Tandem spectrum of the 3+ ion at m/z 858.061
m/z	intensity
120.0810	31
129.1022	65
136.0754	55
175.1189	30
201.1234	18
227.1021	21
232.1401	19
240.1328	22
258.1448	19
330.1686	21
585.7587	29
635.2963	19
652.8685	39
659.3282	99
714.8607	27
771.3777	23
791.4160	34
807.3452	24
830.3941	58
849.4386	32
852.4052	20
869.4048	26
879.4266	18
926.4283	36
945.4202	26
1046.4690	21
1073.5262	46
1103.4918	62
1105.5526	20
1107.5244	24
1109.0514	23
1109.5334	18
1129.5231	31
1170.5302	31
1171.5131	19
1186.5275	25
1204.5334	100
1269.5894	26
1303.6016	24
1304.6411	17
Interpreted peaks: 175.12 = y1; 232.14 = y2; 659.33 = y6; 330.17 = y6(2+); 830.39 = y8; 945.42 = y9; 1046.47 = y10; 1103.49 = y11; 1204.53 = y12; 1303.60 = y13; 852.41 = y17(2+); 869.40 = b7; 926.43 = b8; 1170.53 = b10; 585.76 = b10(2+); 1269.59 = b11; 635.30 = b11(2+); 1186.53 = y12-18; 201.12 = int VT; 240.13 = int VTG-18; 258.14 = int VTG; 136.08 = immonium Y
Putative peptide: KIEYDGYGPM[+15.9949]VVTGTDGNPGC[+57.0215]LGR
Chance of being right: 0.90
Modifications: oxidation on M10 and carbamidomethylation on C21; Calculated monoisotopic mass: 2571.1734 Da; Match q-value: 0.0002; Observed mass: 2571.161 Da; Stretches of unproven order: K1-Y7, P9-M10, G17-N18, P19-L22

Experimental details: Protein digestion was performed with trypsin. Fragmentation was carried out by HCD.